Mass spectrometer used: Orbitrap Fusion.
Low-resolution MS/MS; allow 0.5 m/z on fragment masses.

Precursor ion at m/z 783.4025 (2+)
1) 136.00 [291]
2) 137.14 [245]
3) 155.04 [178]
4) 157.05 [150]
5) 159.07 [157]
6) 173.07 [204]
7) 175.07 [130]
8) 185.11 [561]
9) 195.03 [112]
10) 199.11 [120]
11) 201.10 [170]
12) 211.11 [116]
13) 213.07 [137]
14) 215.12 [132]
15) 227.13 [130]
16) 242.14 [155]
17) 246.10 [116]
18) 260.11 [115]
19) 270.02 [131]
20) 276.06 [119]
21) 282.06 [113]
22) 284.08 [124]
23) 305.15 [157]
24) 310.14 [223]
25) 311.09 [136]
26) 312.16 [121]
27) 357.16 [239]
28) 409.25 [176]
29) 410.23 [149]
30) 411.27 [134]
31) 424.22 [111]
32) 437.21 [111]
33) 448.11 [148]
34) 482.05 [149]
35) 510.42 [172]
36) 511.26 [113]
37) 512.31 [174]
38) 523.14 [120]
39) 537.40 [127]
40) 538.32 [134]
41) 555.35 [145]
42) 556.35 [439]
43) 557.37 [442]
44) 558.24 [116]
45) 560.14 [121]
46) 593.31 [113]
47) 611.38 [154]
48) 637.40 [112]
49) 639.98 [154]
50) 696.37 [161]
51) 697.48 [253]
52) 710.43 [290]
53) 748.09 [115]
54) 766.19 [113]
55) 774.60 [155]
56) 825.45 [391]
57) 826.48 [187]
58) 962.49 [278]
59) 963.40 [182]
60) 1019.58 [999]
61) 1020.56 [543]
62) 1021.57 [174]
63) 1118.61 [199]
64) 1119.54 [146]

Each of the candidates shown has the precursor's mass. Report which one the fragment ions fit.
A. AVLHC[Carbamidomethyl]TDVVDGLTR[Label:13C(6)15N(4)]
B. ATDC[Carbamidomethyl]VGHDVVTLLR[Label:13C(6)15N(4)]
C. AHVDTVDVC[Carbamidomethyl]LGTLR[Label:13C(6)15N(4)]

Result: B, ATDC[Carbamidomethyl]VGHDVVTLLR[Label:13C(6)15N(4)]. Number of matched b and y ions: 4 for A, 17 for B and 3 for C.

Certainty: almost certain, 99%
Interpreted peaks:
* 155.04 = b2-H2O
* 173.07 = b2
* 185.11 = y1
* 260.11 = a3
* 270.02 = b3-H2O
* 411.27 = y3
* 448.11 = b4
* 510.42 = y9++
* 512.31 = y4
* 611.38 = y5
* 639.98 = y11++
* 697.48 = y12++
* 710.43 = y6
* 748.09 = y13++
* 774.60 = prec-H2O++
* 825.45 = y7
* 826.48 = y7 13C
* 962.49 = y8
* 963.40 = y8 13C
* 1019.58 = y9
* 1020.56 = y9 13C
* 1118.61 = y10
* 1119.54 = y10 13C